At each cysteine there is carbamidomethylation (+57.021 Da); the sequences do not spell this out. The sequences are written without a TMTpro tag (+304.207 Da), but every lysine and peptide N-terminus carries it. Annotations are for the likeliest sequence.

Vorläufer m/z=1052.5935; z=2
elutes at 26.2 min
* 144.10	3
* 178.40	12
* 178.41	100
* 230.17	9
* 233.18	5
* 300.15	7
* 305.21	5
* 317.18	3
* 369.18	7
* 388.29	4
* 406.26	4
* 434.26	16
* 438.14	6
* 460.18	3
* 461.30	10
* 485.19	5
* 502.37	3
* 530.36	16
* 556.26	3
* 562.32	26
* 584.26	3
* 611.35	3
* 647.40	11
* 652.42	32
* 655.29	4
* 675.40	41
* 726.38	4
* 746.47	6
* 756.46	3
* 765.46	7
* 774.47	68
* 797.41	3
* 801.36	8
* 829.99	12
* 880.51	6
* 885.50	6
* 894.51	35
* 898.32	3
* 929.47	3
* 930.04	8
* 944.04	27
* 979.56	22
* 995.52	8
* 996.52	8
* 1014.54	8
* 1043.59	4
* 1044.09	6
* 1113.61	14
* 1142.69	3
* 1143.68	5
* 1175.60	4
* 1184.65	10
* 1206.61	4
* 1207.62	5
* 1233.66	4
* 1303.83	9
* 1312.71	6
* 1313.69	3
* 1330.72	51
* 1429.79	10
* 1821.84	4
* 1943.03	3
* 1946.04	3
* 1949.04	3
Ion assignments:
mz,ion
317.18,y3
801.36,y7
1233.66,y8
1330.72,y9
1429.79,y10
434.26,b1
562.32,b2
675.40,b3
774.47,b4
1303.83,b6
652.42,b6++
765.46,b8++
829.99,b9++
894.51,b10++
944.04,b11++
979.56,b12++
300.15,y3-NH3
1312.71,y9-H2O
1313.69,y9-NH3
756.46,b4-H2O
885.50,b10-H2O++
406.26,a1
647.40,a3
746.47,a4
1043.59,p-H2O++
1044.09,p-NH3++
485.19,int. PEEE
502.37,int. PK-CO
530.36,int. PK
584.26,int. PEEEV
655.29,int. PEEEVA
1014.54,int. PKPEEE
305.21,tag ion
Candidate peptides:
1. EQIVPKPEEEVAQ: 0.99
PTMs: only the fixed ones
Calculated mass: 2103.1709 Da
Error: +0.7 ppm
Share of listed intensity explained: 64%
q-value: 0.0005
Protein's organism: Homo sapiens
Observed mass: 2103.172 Da
Peptide ends: one end was not made by the enzyme
Residues the ladder does not order: P7-E8

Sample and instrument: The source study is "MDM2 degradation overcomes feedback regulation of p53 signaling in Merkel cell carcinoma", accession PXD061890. The biological source of the sample is Homo sapiens. The digest was prepared with trypsin. Fragmentation was carried out by HCD, with Orbitrap Fusion Lumos as the instrument.